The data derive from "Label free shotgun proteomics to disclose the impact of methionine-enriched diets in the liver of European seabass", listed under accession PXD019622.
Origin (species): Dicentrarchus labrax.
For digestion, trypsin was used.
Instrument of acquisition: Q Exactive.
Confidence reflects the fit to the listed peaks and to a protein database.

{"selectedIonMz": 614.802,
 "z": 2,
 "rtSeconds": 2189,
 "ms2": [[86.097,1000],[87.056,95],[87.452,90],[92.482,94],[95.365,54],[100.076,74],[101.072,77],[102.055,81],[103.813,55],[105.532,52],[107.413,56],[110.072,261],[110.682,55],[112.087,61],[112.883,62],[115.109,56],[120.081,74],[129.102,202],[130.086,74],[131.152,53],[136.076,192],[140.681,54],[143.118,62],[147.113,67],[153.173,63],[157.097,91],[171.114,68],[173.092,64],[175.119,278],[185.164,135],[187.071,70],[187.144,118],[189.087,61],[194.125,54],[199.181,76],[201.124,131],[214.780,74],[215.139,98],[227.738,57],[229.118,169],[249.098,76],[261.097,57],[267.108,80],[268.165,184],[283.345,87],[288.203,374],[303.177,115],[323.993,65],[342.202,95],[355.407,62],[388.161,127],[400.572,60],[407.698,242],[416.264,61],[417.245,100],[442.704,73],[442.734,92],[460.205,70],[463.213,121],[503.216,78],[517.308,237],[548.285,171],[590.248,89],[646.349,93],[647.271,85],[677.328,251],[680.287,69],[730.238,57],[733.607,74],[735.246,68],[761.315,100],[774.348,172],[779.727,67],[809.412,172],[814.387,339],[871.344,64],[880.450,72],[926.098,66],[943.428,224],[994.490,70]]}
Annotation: 175.119 is y1 +R | 288.203 is y2 +L | 417.245 is y3 +E | 548.285 is y4 +M | 677.328 is y5 +E | 814.387 is y6 +H | 407.698 is y6^2 | 943.428 is y7 +E | 173.092 is b2 +AT | 463.213 is y7-H2O^2 | 268.165 is b3-H2O | 86.097 is imm L/I | 102.055 is imm E | 110.072 is imm H | 112.087 is imm R-NH3
Putative peptide: ATIEHEMELR
Confidence: almost certain, 99%
PTMs: none | Calculated mass: 1227.5918 Da | Backbone bonds with an ion: 8 of 9 | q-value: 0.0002 | Residues the ladder does not order: A1-T2
Another precursor seems to contribute: RC[Carbamidomethyl]WSGNSNAYETIQR/3 at m/z 614.62, with 303.177 is y2 | 416.264 is y3 | 503.216 is b3 | 517.308 is y4 | 590.248 is b4 | 646.349 is y5 | 647.271 is b5 | 761.315 is b6 | 809.412 is y6 | 880.450 is y7 | 994.490 is y8